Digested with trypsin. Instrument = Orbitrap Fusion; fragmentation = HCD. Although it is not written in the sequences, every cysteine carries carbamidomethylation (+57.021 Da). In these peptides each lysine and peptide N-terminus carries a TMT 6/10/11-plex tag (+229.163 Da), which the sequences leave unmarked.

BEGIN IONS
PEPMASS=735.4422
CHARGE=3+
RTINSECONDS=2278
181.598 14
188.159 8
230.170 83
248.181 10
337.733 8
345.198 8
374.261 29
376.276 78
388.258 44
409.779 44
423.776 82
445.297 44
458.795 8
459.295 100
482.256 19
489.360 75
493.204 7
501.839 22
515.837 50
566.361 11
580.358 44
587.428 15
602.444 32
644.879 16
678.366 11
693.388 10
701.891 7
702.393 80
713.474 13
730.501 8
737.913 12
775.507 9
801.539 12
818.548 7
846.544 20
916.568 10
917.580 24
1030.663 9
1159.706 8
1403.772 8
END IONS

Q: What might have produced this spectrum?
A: KSTAALEEDAQILK
Est. probability: 0.99

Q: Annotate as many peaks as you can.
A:
376.276 → y1
489.360 → y2
602.444 → y3
730.501 → y4
801.539 → y5
916.568 → y6
587.428 → b1
337.733 → b2 2+
775.507 → b3
388.258 → b3 2+
846.544 → b4
423.776 → b4 2+
917.580 → b5
459.295 → b5 2+
1030.663 → b6
515.837 → b6 2+
1159.706 → b7
580.358 → b7 2+
644.879 → b8 2+
1403.772 → b9
702.393 → b9 2+
737.913 → b10 2+
713.474 → y4-NH3
693.388 → b9-H2O 2+
818.548 → a4
230.170 → intact tag